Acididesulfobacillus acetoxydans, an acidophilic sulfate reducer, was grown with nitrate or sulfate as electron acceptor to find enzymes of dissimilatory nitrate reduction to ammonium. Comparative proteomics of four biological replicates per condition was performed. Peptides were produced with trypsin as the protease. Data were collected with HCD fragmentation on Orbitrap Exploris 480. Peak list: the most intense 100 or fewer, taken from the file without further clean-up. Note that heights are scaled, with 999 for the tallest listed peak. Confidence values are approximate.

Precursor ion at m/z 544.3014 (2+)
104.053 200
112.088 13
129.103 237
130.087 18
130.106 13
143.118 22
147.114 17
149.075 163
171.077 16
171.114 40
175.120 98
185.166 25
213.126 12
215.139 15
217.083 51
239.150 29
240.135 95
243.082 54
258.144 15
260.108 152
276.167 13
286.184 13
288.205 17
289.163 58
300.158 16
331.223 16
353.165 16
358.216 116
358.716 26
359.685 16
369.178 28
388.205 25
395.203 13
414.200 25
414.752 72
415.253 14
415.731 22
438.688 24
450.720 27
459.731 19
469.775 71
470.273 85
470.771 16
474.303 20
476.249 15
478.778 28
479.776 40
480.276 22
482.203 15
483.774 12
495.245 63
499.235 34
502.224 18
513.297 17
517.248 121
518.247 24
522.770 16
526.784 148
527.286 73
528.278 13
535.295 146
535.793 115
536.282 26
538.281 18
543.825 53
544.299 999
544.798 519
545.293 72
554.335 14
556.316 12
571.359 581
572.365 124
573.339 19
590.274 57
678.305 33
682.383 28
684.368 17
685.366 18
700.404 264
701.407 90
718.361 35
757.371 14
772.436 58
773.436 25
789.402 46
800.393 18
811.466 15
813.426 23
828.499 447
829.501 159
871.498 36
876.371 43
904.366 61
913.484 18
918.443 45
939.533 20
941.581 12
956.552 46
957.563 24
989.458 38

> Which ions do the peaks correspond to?
175.120: y1 +R | 288.205: y2 +I | 474.303: y4 +SV | 571.359: y5 +P | 286.184: y5++ | 700.404: y6 +E | 828.499: y7 +K | 414.752: y7++ | 956.552: y8 +Q | 478.778: y8++ | 260.108: b2 +MQ | 388.205: b3 +K | 517.248: b4 +E | 800.393: b7 +PSV | 913.484: b8 +I | 554.335: y5-NH3 | 811.466: y7-NH3 | 939.533: y8-NH3 | 469.775: y8-H2O++ | 470.273: y8-NH3++ | 243.082: b2-NH3 | 499.235: b4-H2O | 535.295: precursor-H2O++ | 544.299: precursor++ | 240.135: int KE-H2O | 258.144: int KE | 104.053: imm. M | 112.088: imm. R-NH3 | 415.253: y7++ M+1 | 470.771: y8-NH3++ M+1 | 518.247: b4 M+1 | 535.793: precursor-H2O++ M+1 | 544.798: precursor++ M+1 | 572.365: y5 M+1 | 701.407: y6 M+1 | 829.501: y7 M+1 | 957.563: y8 M+1

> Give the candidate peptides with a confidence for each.
- MQKEPSVIR	confident, 99%

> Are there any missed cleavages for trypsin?
Number missed: 1, directly after K3.

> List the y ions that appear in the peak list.
y1, y2, y4, y5, y6, y7 and y8.